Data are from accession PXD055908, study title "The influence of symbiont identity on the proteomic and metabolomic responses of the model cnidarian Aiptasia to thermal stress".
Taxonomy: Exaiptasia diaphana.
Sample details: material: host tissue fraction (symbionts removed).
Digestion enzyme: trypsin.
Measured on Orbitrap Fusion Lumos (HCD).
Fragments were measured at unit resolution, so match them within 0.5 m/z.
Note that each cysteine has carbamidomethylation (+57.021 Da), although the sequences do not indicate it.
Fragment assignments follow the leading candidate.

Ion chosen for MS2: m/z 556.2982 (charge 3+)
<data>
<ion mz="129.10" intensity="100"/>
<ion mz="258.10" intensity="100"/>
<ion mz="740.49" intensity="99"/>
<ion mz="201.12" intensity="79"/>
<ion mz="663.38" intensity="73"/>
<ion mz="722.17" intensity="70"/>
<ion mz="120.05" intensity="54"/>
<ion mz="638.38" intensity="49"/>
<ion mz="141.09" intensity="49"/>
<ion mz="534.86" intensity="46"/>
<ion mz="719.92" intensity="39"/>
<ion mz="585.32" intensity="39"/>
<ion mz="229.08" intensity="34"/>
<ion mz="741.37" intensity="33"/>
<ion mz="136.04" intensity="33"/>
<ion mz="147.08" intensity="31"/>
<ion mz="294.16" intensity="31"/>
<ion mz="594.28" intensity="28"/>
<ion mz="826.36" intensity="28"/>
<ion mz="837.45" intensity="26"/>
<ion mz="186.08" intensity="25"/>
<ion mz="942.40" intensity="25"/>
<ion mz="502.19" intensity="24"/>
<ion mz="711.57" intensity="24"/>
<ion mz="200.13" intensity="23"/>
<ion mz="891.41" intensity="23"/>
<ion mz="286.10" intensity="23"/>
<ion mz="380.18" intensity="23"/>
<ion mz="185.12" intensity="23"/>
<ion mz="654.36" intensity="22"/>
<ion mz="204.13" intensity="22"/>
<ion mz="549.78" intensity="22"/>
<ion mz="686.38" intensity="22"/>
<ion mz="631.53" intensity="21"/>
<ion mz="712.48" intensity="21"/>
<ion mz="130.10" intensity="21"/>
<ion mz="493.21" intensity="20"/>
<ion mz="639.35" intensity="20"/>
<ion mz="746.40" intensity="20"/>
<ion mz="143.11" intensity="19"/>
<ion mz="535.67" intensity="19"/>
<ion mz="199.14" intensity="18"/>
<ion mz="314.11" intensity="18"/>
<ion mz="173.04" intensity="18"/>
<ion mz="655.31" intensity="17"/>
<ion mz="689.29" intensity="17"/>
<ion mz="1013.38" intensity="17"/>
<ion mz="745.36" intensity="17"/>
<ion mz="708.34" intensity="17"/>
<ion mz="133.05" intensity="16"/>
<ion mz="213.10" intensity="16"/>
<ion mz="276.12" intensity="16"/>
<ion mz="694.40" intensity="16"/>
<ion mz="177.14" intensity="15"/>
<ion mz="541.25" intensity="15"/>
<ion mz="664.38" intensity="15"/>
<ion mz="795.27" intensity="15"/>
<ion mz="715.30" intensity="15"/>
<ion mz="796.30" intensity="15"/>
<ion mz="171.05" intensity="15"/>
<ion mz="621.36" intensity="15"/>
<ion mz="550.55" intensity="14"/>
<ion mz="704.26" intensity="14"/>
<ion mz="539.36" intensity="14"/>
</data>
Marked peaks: 147.08 is y1 | 204.13 is y2 | 689.29 is y7 | 826.36 is y8 | 534.86 is y10++ | 585.32 is y11++ | 663.38 is y13++ | 719.92 is y14++ | 229.08 is b2 | 129.10 is y1-H2O | 186.08 is y2-H2O | 201.12 is a2 | 314.11 is a3
Peptide call: DLLGVTNQHSGIVEGK
Probability: 0.99
Next best: nothing close
Modifications: none | Precursor error: +2.5 ppm | Matched intensity: 30% | From protein: Tyrosinase (A0A913XBD1) | Position in protein: 262-277 | Taxon: Exaiptasia diaphana | Observed mass: 1665.873 Da | Residues whose order the peaks leave open: D1-L2, G4-V5, N7-Q8, S10-E14